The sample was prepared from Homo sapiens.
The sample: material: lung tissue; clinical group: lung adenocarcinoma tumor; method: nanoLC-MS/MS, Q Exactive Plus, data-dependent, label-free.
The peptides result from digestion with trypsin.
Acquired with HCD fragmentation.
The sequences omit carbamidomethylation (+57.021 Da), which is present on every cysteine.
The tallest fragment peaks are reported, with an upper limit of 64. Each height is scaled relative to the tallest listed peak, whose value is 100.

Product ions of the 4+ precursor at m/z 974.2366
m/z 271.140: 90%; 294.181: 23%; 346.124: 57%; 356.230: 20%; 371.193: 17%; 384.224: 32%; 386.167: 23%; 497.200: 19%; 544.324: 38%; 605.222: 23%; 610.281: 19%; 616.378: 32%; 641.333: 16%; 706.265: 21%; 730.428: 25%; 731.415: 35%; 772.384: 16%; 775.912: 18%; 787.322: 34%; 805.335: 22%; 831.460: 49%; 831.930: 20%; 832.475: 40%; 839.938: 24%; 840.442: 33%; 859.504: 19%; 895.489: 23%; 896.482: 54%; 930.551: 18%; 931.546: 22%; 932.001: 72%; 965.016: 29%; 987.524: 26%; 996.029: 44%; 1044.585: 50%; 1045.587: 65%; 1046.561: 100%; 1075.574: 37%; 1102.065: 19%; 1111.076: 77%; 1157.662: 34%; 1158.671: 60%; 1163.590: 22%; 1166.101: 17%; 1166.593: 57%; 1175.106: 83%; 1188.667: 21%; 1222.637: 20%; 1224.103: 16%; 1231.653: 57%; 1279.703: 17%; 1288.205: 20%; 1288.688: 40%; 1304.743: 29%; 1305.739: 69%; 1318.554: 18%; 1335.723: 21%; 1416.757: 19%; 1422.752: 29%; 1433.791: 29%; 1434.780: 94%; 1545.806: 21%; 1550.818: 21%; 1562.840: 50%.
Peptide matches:
1. SEEMQTVQQEQLLQETQALQQSFLSEKDSLLQR via the M+1 peak: 90%
Calculated monoisotopic mass: 3891.9160 Da; Bond coverage: 23 of 32; Taxon: Homo sapiens; Measured neutral mass: 3892.917 Da (M+1 peak); Order not shown by the fragments: S1-E3, M4-Q5, E10-Q11, S25-E26, S29-R33
Assignments: [(616.378, "y5"), (731.415, "y6 +D"), (859.504, "y7 +K"), (1075.574, "y9 +SE"), (1188.667, "y10 +L"), (1335.723, "y11 +F"), (1422.752, "y12 +S"), (1550.818, "y13 +Q"), (775.912, "y13^2+"), (839.938, "y14^2+ +Q"), (896.482, "y15^2+ +L"), (932.001, "y16^2+ +A"), (996.029, "y17^2+ +Q"), (1046.561, "y18^2+ +T"), (1111.076, "y19^2+ +E"), (1175.106, "y20^2+ +Q"), (1231.653, "y21^2+ +L"), (1288.205, "y22^2+ +L"), (1416.757, "y24^2+ +EQ"), (987.524, "y25^3+ +Q"), (346.124, "b3 +SEE"), (605.222, "b5 +MQ"), (706.265, "b6 +T"), (805.335, "b7 +V"), (1318.554, "b11"), (1102.065, "y19-H2O^2+"), (1166.101, "y20-H2O^2+"), (1166.593, "y20-NH3^2+"), (1222.637, "y21-H2O^2+"), (787.322, "b7-H2O"), (371.193, "int. EQL"), (386.167, "int. QQE"), (840.442, "y14^2+ iso1")]